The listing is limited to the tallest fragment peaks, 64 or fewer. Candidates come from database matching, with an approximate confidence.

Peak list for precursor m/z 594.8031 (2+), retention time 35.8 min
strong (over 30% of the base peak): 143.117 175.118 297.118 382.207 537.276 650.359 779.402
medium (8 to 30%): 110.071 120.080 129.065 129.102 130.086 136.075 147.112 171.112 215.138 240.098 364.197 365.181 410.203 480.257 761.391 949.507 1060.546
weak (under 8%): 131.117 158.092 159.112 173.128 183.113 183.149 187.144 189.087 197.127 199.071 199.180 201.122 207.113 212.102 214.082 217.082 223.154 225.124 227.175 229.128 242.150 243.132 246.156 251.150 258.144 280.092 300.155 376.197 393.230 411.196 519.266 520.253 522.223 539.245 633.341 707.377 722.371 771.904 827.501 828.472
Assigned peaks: {"y1 +R": 175.118, "y2 +A": 246.156, "y4 +SF": 480.257, "y5 +G": 537.276, "y6 +I": 650.359, "y7 +E": 779.402, "y9 +GI": 949.507, "b2 +[-18.0106]-EQ": 240.098, "b3 +G": 297.118, "b4 +I": 410.203, "b5 +E": 539.245, "y1-NH3": 158.092, "y2-NH3": 229.128, "y3-NH3": 376.197, "y5-H2O": 519.266, "y5-NH3": 520.253, "y7-H2O": 761.391, "y10-NH3": 1060.546, "b3-NH3": 280.092, "b5-NH3": 522.223, "a2": 212.102, "a4": 382.207, "int. GI-CO": 143.117, "int. GI": 171.112, "int. IE-CO": 215.138, "int. IE-H2O": 225.124, "int. IE": 243.132, "int. IGS": 258.144, "int. GIE": 300.155, "imm(F)": 120.080}
Peptide: [-18.0106]-EQGIEIGSFAR
Match probability: 75%
Measured neutral mass: 1187.592 Da

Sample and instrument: The peptides come from proteins digested with trypsin. Acquisition details: instrument Orbitrap Exploris 480, fragmentation HCD.